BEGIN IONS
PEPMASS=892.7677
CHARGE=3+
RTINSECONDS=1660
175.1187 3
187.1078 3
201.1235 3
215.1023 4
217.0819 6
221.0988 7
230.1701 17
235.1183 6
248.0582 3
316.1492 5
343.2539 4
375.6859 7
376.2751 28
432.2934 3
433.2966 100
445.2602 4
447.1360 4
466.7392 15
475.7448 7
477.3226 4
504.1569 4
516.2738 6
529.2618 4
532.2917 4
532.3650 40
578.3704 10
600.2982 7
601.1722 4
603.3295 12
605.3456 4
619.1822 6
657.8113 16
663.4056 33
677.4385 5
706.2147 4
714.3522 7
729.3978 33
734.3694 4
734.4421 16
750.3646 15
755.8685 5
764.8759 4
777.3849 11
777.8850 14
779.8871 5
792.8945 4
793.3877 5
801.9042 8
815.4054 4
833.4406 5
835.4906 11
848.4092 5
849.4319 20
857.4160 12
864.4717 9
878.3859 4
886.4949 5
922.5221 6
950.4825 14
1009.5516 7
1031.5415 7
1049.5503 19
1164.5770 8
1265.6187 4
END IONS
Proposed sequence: (tmt)-SQSAM(ox)VTVDTDDGDSSTAMVGK(tmt) (firm)
Formula: C102[13C]8H184N26[15N]2O44S2
Error: +5.3 ppm
Intensity explained: 59%
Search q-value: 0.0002
Protein: Curli production assembly/transport component CsgG (E8L03_15730, A0ABX6NI27)
Protein positions: 73-94
Organism: Oceanidesulfovibrio marinus
Precursor neutral mass: 2675.281 Da
Order not fixed by the main ion series: S1-Q2, D11-D14
Fragment assignments: 376.2751 [y1], 433.2966 [y2], 532.3650 [y3], 663.4056 [y4], 734.4421 [y5], 835.4906 [y6], 922.5221 [y7], 1009.5516 [y8], 445.2602 [b2], 532.2917 [b3], 603.3295 [b4], 750.3646 [b5], 849.4319 [b6], 950.4825 [b7], 1049.5503 [b8], 1164.5770 [b9], 1265.6187 [b10], 1031.5415 [b8-H2O], 187.1078 [int. VD-CO], 201.1235 [int. VT], 215.1023 [int. VD], 217.0819 [int. DT], 316.1492 [int. TVD], 447.1360 [int. DTDD], 230.1701 [tag ion]

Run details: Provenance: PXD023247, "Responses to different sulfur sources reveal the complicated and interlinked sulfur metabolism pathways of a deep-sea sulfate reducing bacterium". The sample was obtained from Oceanidesulfovibrio marinus. Sample conditions: run type: fraction series; strain: CS1; material: cells. Protein cleavage by trypsin. Instrument and fragmentation method: Q Exactive Plus, HCD.